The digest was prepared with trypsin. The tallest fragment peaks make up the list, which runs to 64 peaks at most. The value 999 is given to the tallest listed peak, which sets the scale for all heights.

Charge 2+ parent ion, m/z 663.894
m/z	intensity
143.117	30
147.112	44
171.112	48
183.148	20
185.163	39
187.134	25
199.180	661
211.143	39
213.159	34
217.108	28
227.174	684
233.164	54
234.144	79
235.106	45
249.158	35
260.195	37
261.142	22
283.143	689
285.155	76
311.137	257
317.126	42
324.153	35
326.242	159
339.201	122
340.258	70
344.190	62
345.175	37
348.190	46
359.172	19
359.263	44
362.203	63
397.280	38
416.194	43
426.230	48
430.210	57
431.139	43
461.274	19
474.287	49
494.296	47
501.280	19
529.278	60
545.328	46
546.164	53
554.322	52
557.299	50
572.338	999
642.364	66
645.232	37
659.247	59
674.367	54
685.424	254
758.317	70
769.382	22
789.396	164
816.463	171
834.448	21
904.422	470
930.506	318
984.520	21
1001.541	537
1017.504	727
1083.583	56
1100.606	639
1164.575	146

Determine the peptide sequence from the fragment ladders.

Given a precursor m/z of 663.894 and a charge of 2+, the neutral mass equals 1325.773 Da.

y ions read from the C-terminal end; the starting point is water plus a proton (19.018):
y1 147.112: +128.094 = K
y2 234.144: +87.032 = S
y3 362.203: +128.059 = Q
y5 572.338: +210.135 = a gap that fits L/I + P (order open)
y6 685.424: +113.086 = L/I
y7 816.463: +131.039 = M
y8 930.506: +114.043 = N
y9 1001.541: +71.035 = A
y10 1100.606: +99.065 = V
The last y ion falls 226.17 short of MH+, which corresponds to tentatively L/I + L/I

Stepping through the b ions from the N-terminus, beginning from a proton (1.007):
b2 227.174: +226.167 = tentatively L/I + L/I
b3 326.242: +99.068 = V
b4 397.280: +71.038 = A
b6 642.364: +245.084 = a gap that fits M + N (order open)

These singly charged ions give only part of the sequence: {226.167}VANML{210.135}QSK. L = Leu or Ile.

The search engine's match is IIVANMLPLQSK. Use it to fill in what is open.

226.167 Da is II, whose residues add up to 226.168.
210.135 Da is PL, whose residues add up to 210.137.
Its calculated mass is 1325.774 Da, and the precursor gives 1325.773.

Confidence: 0.99
Assigned peaks:
143.12 internal VA-CO
147.11 y1
171.11 internal VA
183.15 internal LP-CO
185.16 internal IV-CO
199.18 a2
211.14 internal LP
213.16 internal IV
227.17 b2
234.14 y2
285.16 internal VAN
317.13 internal ANM
326.24 b3
339.20 internal PLQ
344.19 y3-H2O
345.18 y3-NH3
359.17 internal NML
362.20 y3
397.28 b4
416.19 internal VANM
426.23 internal PLQS
430.21 internal ANML
494.30 b5-NH3
501.28 y9^2
554.32 y5-H2O
572.34 y5
642.36 b6
685.42 y6
816.46 y7
930.51 y8
984.52 y9-NH3
1001.54 y9
1083.58 y10-NH3
1100.61 y10
Probably mixed in: YFLDDEADVLK (2+), giving y2 260.20, b2 311.14, y3 359.26, y4 474.29, y5 545.33, y6 674.37, y7 789.40, y8 904.42, y9 1017.50, y10 1164.58